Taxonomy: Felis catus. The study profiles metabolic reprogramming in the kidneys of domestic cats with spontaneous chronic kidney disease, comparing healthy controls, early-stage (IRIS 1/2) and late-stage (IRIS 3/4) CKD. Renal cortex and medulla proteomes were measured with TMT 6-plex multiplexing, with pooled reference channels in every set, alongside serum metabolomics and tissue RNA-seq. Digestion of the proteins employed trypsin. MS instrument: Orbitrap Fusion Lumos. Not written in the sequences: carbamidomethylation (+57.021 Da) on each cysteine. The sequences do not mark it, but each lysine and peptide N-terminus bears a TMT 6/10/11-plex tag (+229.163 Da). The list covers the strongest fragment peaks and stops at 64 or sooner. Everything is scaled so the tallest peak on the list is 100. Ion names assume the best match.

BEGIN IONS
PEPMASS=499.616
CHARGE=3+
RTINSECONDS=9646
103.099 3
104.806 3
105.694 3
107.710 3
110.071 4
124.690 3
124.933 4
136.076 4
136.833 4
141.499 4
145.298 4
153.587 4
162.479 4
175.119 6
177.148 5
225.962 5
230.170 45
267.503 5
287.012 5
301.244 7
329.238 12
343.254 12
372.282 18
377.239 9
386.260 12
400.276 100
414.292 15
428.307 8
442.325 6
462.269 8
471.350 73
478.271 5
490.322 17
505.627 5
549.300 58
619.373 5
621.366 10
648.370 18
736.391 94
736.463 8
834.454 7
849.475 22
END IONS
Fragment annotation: 175.119 = y1, 230.170 = intact tag, 377.239 = b1, 462.269 = y4, 490.322 = b2, 549.300 = y5, 621.366 = b3, 648.370 = y6, 736.391 = b4, 849.475 = b5
Best hit: FIMDLVSSLSR, probability 0.99
Modified residues: only the fixed ones | Calculated mass: 1495.8271 Da | Share of listed intensity explained: 44% | Cleavages seen: 8 of 10 | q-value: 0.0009 | Protein: Neprilysin (MME, A0ABI7WS94) | Residues: 374-384 | Species: Felis catus | Residues the ladder does not order: S8-S10